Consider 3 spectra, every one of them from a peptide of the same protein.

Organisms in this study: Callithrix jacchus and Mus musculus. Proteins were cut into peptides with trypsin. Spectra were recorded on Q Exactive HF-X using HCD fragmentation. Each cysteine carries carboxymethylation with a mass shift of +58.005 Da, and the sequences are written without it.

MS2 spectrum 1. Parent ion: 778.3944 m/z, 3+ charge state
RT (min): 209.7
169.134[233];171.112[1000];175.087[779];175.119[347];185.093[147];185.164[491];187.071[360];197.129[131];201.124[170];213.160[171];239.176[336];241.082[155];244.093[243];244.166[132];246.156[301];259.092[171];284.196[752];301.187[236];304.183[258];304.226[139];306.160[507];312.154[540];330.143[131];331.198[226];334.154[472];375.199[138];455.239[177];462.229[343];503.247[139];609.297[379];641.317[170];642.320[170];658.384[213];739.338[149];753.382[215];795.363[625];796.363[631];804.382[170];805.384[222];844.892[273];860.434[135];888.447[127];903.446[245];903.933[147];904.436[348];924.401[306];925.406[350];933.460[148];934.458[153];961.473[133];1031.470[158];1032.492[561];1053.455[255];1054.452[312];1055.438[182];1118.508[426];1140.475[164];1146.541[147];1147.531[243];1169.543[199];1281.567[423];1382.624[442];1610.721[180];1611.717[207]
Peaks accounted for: 171.11 -> b2, 284.20 -> b3, 312.15 -> int PVD, 1382.62 -> y12, 1118.51 -> y10, 1281.57 -> y11, 331.20 -> y3, 753.38 -> y7, 1611.72 -> y14 M+1, 1610.72 -> y14, 1031.47 -> y9, 739.34 -> y13-H2O++, 903.93 -> y16++, 503.25 -> y5, 244.17 -> y2
Sequence: VALVGSPVDLTYSYDHLGDSPK
ID confidence: very strong, 99%

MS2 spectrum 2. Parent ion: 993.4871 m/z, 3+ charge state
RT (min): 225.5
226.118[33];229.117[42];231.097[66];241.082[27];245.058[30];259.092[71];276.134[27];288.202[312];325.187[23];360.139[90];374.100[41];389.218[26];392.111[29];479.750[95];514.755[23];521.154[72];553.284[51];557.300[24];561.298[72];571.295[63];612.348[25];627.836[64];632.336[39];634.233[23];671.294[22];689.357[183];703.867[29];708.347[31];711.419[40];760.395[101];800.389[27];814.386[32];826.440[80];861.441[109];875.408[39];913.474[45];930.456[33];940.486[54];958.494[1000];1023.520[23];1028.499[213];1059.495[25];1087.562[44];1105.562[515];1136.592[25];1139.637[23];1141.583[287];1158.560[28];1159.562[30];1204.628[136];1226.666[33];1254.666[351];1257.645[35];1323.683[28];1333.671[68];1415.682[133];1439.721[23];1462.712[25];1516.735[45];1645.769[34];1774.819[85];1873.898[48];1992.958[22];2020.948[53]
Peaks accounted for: 958.49 -> y10, 1105.56 -> y11, 1254.67 -> b11, 288.20 -> y2, 1141.58 -> b10, 1028.50 -> b9, 689.36 -> y7, 1204.63 -> y12, 1415.68 -> b12, 861.44 -> y9, 760.40 -> y8, 479.75 -> y10++, 360.14 -> int TEE, 1774.82 -> b15, 826.44 -> b7, 521.15 -> int CTEE, 561.30 -> y5, 259.09 -> int EE, 1333.67 -> y13, 231.10 -> int TE, 627.84 -> b11++, 571.30 -> b10++, 940.49 -> y10-H2O, 2020.95 -> b17, 553.28 -> y11++, 1873.90 -> b16, 1516.74 -> b13, 913.47 -> b8, 229.12 -> b2, 374.10 -> int CTE-H2O, 711.42 -> b6, 632.34 -> y6, 1645.77 -> b14, 1226.67 -> a11, 814.39 -> b14-H2O++, 708.35 -> b12++, 392.11 -> int CTE, 241.08 -> int EE-H2O, 1462.71 -> y14, 1059.50 -> b18++, 612.35 -> b5, 514.76 -> b9++, 1992.96 -> a17
Sequence: DLLNRVDSDILCTEEVFPTAGAGTDLR
ID confidence: very strong, 99%

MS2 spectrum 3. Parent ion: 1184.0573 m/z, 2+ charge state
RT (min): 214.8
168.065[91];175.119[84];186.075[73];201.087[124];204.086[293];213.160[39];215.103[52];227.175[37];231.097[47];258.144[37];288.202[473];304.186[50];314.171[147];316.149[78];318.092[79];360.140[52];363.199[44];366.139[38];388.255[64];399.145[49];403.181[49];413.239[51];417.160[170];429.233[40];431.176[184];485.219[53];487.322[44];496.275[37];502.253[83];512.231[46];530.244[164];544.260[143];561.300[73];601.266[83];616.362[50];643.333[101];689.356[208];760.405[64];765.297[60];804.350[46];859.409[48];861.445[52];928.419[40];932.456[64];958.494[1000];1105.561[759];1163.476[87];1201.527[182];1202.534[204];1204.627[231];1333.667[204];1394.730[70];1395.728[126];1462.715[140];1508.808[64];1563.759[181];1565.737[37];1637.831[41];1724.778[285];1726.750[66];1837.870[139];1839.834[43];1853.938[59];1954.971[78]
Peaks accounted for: 958.49 -> y10, 1105.56 -> y11, 288.20 -> y2, 1724.78 -> y16, 1204.63 -> y12, 689.36 -> y7, 1333.67 -> y13, 431.18 -> int DSDI, 1563.76 -> y15, 417.16 -> b4, 530.24 -> b5, 1462.72 -> y14, 1837.87 -> y17, 643.33 -> b6, 1163.48 -> b10, 175.12 -> y1, 502.25 -> a5, 318.09 -> int DSD, 316.15 -> int SDI, 561.30 -> y5, 215.10 -> b2, 861.45 -> y9, 360.14 -> int TEE, 399.15 -> b4-H2O, 231.10 -> int TE, 512.23 -> b5-H2O, 804.35 -> b7, 429.23 -> int SDIL, 227.18 -> int IL
Sequence: VDSDILCTEEVFPTAGAGTDLR
ID confidence: very strong, 99%

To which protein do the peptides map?
NADH-ubiquinone oxidoreductase 75 kDa subunit, mitochondrial (NDUFS1, A0A5F4VS03, Callithrix jacchus).

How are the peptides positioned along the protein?
DLLNRVDSDILCTEEVFPTAGAGTDLR (370-396), VDSDILCTEEVFPTAGAGTDLR (375-396), VALVGSPVDLTYSYDHLGDSPK (443-464).

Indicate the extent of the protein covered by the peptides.
Coverage = 49/741 residues = 7%.